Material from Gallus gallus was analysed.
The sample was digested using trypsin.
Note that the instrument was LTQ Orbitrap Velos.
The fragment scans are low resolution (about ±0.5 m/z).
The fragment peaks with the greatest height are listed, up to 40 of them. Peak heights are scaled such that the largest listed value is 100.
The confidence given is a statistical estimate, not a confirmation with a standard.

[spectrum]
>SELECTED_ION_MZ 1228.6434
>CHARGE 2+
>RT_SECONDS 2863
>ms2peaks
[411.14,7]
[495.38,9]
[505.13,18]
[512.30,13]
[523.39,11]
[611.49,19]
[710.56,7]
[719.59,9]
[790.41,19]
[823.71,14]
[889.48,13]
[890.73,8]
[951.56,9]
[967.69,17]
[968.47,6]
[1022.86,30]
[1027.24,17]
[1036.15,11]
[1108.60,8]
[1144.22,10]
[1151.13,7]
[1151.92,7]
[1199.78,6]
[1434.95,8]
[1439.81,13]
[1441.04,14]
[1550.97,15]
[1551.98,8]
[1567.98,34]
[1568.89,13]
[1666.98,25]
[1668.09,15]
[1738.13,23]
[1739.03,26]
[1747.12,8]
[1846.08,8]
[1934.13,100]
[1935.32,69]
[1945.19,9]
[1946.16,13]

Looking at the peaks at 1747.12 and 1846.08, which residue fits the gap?
The step is 98.96; valine (V) has residue mass 99.07 and matches it.

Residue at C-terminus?
Residue: arginine (R).

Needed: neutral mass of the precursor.
2455.272 Da, from (m/z − 1.00728) × 2.

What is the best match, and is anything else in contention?
AVAGSHPVAVQC(cam)QEAQLVVTVHR (almost certain)

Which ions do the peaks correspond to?
- y3, 411.14
- a6 or y4-NH3, 495.38
- b6-H2O, 505.13
- y4, 512.30
- b6, 523.39
- y5, 611.49
- y6, 710.56
- b8, 719.59
- b9, 790.41
- y7, 823.71
- b10, 889.48
- y8, 951.56
- y17²⁺, 967.69
- y9, 1022.86
- y18-H2O²⁺, 1027.24
- y18²⁺, 1036.15
- y10, 1151.92
- b14, 1434.95
- y12, 1439.81
- y13-NH3, 1550.97
- y13-NH3 isotope, 1551.98
- y13, 1567.98
- y13 isotope, 1568.89
- y14, 1666.98
- y14 isotope, 1668.09
- y15, 1738.13
- y15 isotope, 1739.03
- b17, 1747.12
- b18, 1846.08
- y17, 1934.13
- y17 isotope, 1935.32
- b19, 1945.19
- b19 isotope, 1946.16